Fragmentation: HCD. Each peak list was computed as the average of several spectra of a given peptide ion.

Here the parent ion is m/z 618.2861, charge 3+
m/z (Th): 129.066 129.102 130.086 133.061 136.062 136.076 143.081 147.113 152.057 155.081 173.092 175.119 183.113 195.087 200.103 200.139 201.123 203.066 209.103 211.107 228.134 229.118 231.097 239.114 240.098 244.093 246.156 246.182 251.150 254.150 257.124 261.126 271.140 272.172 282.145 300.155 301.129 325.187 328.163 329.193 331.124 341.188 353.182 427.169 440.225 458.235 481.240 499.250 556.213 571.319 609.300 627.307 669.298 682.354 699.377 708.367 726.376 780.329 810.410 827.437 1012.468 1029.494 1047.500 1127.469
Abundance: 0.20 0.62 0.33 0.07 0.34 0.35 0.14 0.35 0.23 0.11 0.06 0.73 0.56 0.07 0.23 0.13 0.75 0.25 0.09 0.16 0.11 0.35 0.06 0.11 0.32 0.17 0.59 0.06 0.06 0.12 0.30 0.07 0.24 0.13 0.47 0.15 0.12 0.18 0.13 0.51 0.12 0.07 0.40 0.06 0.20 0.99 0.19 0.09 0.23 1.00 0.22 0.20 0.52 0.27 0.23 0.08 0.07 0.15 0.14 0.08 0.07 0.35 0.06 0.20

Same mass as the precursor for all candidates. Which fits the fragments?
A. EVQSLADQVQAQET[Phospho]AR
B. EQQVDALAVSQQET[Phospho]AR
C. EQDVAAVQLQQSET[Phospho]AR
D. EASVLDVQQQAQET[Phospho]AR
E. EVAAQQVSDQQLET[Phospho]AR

Best fit: E
Totals of matched b and y ions: 5 for A, 5 for B, 5 for C, 4 for D and 11 for E.

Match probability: 99%
Interpreted peaks:
571.319	y5-H3PO4
458.235	y4-H3PO4
201.123	a2
175.119	y1
246.156	y2
669.298	y5
329.193	y3-H3PO4
282.145	b3-H2O
353.182	b4-H2O
229.118	b2
1029.494	y9-H3PO4
257.124	int QQ
203.066	int SD
271.140	int AAQ
699.377	y6-H3PO4
556.213	y4
200.103	int AQ
609.300	b6-H2O
627.307	b6
1127.469	y9
481.240	b5-H2O
244.093	int DQ
211.107	b2-H2O
780.329	y6-NH3
300.155	b3
143.081	int AA
200.139	int QV-CO
328.163	int AQQ
331.124	int SDQ
228.134	int QV
499.250	b5
827.437	y7-H3PO4
708.367	b7-H2O
726.376	b7
427.169	y3